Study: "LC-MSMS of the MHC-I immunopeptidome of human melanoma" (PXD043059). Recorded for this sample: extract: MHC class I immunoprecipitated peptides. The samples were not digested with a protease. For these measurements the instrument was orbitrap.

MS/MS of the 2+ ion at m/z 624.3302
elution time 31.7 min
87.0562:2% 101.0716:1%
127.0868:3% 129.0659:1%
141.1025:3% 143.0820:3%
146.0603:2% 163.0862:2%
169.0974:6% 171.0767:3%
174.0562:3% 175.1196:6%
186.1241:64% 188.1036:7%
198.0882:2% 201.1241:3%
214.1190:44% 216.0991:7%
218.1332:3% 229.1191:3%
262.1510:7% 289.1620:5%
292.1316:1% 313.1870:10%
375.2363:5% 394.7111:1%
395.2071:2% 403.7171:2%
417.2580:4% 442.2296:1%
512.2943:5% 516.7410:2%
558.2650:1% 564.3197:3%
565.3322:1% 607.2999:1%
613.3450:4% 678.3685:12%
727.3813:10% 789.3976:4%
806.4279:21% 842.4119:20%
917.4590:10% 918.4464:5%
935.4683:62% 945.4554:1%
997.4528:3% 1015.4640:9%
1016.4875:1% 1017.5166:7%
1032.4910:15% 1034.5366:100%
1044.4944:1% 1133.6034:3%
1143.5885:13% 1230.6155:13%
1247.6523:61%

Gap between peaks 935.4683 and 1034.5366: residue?
The distance between the peaks is 99.0683, which fits the residue mass of valine (V), 99.0684.

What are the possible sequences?
NVVEQNFKNR 0.99

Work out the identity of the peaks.
175.1196 y1, 289.1620 y2, 417.2580 y3, 564.3197 y4, 678.3685 y5, 806.4279 y6, 403.7171 y6(2+), 935.4683 y7, 1034.5366 y8, 1133.6034 y9, 214.1190 b2, 313.1870 b3, 442.2296 b4, 789.3976 y6-NH3, 395.2071 y6-NH3(2+), 917.4590 y7-H2O, 918.4464 y7-NH3, 1017.5166 y8-NH3, 87.0562 a1, 186.1241 a2, 1247.6523 parent, 201.1241 internal VE-CO, 229.1191 internal VE, 101.0716 imm Q

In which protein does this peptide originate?
Rho GTPase-activating protein 7 (DLC1, Q96QB1), residues 789 to 798.